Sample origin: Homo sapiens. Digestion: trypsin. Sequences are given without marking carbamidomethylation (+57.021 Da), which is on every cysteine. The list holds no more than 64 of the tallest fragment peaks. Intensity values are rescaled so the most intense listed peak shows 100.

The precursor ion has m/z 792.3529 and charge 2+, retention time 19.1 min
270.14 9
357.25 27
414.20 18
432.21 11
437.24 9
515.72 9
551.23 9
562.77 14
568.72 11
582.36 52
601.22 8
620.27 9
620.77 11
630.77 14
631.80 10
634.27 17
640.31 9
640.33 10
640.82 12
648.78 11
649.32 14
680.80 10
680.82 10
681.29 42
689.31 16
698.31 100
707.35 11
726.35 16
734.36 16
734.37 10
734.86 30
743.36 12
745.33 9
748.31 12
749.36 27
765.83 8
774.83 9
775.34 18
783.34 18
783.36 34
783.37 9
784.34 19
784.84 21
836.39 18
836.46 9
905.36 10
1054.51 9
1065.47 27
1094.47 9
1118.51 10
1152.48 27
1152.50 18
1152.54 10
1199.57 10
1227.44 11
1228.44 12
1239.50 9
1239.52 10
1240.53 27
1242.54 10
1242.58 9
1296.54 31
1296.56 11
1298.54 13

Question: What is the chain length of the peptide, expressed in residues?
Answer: 15 residues long.

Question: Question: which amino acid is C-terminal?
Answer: K (lysine).

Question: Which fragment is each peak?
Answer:
357.25,y3
414.20,b5-H2O
432.21,b5
582.36,y5
620.27,y11^2+
620.77,y11^2+ M+1
634.27,b7
648.78,y12^2+
649.32,y13-H3PO4^2+
689.31,y13-H2O^2+
698.31,y13^2+
743.36,prec-H3PO4^2+
748.31,b8
749.36,y6
783.34,prec-H2O^2+
836.39,y7
1054.51,y10-H3PO4
1065.47,y9
1152.48,y10
1227.44,b12
1228.44,b12 M+1
1239.52,y11
1296.54,y12

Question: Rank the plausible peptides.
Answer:
1. STVGSSDNSS[Phospho]PQPLK [95%]

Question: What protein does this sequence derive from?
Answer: Doublecortin domain-containing protein 2 (DCDC2, Q9UHG0), residues 261 to 275.

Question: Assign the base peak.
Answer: The peak at m/z 698.31 belongs to y13^2+, i.e. the last 13 residues (VGSSDNSSPQPLK), charge 2+.

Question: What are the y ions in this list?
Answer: y3, y5, y6, y7, y9, y10, y11, y12 and y13.

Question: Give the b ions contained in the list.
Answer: b5, b7, b8 and b12.